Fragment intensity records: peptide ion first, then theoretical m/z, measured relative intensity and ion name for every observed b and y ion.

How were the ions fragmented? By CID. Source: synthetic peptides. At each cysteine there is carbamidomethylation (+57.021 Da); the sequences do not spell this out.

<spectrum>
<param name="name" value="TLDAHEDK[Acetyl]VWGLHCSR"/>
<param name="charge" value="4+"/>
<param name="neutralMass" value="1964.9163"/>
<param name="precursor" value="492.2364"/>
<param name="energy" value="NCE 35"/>
<m_z>187.09 215.14 458.22 507.75 522.58 546.26 584.60 622.30 714.84</m_z>
<rel>80 40 20 10 30 50 1000 90 10</rel>
<annotation>"y4+++" "b2+" "y7++" "y8++" "y12+++" "y13+++" "y14+++" "y15+++" "y11++"</annotation>
</spectrum>

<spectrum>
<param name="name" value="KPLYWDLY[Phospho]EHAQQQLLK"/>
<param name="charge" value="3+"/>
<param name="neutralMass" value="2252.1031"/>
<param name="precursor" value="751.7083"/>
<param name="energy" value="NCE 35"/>
<m_z>226.15 260.20 339.24 344.69 373.28 483.28 501.34 502.30 547.80 629.40 644.79 669.32 688.38 713.32 725.86 757.46 783.37 803.41 812.86 828.49 876.41 916.49 940.92 957.94 965.55 997.46 1014.48 1054.01 1063.01 1094.60 1159.52 1288.56</m_z>
<rel>30 30 20 10 30 90 30 70 10 80 40 90 90 230 410 40 160 140 60 200 330 30 160 1000 60 230 610 290 450 40 20 30</rel>
<annotation>"b2+" "y2+" "b3+" "b5++" "y3+" "y8++" "y4+" "b4+" "y9++" "y5+" "b9++" "y10++" "b5+" "b10++" "y11++" "y6+" "y12++" "b6+" "b12++" "y7+" "y13++" "b7+" "b14++" "y14++" "y8+" "b15++" "y15++" "b16++" "y16++" "y9+" "b8+" "b9+"</annotation>
</spectrum>

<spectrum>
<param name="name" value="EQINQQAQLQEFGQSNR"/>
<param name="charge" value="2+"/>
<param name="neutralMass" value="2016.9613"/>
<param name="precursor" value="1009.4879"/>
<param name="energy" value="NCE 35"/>
<m_z>289.16 371.19 376.19 485.24 504.25 561.27 613.29 708.34 741.35 767.37 812.39 824.40 837.38 880.94 940.45 944.97 965.44 1053.53 1078.53 1181.59 1206.59 1277.62 1310.63 1405.68 1457.70 1514.72 1533.74 1642.78 1647.78 1729.81 1843.86</m_z>
<rel>20 40 190 20 90 730 50 840 90 60 130 190 940 170 190 20 1000 240 810 230 690 710 240 360 230 40 110 140 150 20 50</rel>
<annotation>"y2+" "b3+" "y3+" "b4+" "y4+" "y5+" "b5+" "y6+" "b6+" "y13++" "b7+" "y14++" "y7+" "y15++" "b8+" "y16++" "y8+" "b9+" "y9+" "b10+" "y10+" "y11+" "b11+" "y12+" "b12+" "b13+" "y13+" "b14+" "y14+" "b15+" "b16+"</annotation>
</spectrum>

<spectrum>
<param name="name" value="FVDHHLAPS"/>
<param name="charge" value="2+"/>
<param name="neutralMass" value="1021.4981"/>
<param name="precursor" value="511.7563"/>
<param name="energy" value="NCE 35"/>
<m_z>203.10 247.14 274.14 362.17 375.19 388.69 410.71 438.22 459.24 499.23 636.29 661.34 749.37 776.37 820.41</m_z>
<rel>500 20 60 10 10 20 70 20 210 60 50 30 150 70 1000</rel>
<annotation>"y2+" "b2+" "y3+" "b3+" "b6++" "y7++" "b7++" "y8++" "b8++" "b4+" "b5+" "y6+" "b6+" "y7+" "b7+"</annotation>
</spectrum>